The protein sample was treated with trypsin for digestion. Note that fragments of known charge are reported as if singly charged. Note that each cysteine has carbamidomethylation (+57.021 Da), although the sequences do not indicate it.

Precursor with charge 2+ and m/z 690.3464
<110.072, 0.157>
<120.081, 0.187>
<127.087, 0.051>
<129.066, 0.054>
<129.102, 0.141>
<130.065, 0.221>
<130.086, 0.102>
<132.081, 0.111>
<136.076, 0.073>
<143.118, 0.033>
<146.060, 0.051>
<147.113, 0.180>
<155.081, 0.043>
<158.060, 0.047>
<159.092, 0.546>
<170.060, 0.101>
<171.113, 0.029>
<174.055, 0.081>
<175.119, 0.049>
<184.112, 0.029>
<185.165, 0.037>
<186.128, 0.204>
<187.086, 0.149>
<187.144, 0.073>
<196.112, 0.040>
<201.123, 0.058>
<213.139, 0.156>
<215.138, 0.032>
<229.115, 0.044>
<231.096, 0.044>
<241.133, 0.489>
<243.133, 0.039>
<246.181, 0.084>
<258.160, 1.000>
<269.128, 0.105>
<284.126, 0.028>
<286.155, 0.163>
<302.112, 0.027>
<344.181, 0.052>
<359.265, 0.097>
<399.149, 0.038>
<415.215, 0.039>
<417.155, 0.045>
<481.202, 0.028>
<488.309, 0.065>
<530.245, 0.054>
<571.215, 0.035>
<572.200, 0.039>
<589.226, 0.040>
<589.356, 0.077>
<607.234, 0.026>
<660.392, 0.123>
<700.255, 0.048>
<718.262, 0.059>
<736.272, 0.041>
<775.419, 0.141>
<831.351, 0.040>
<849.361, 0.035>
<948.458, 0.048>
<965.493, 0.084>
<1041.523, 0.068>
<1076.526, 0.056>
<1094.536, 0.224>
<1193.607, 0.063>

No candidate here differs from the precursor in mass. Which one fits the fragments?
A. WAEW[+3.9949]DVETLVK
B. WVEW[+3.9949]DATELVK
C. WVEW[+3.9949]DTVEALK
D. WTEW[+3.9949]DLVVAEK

Option B. How many b and y ions does each candidate match? 5 for A, 11 for B, 7 for C and 2 for D.

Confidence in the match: strong
Labelled peaks: y1-H2O (129.102) | y1-NH3 (130.086) | y1 (147.113) | imm(W) (159.092) | internal EL-CO (215.138) | internal TE (231.096) | internal EL (243.133) | y2 (246.181) | a2 (258.160) | b2 (286.155) | internal TEL (344.181) | y3 (359.265) | internal ATEL (415.215) | y4 (488.309) | y5 (589.356) | y6 (660.392) | y7 (775.419) | y8-NH3 (948.458) | y8 (965.493) | y9-H2O (1076.526) | y9 (1094.536) | y10 (1193.607)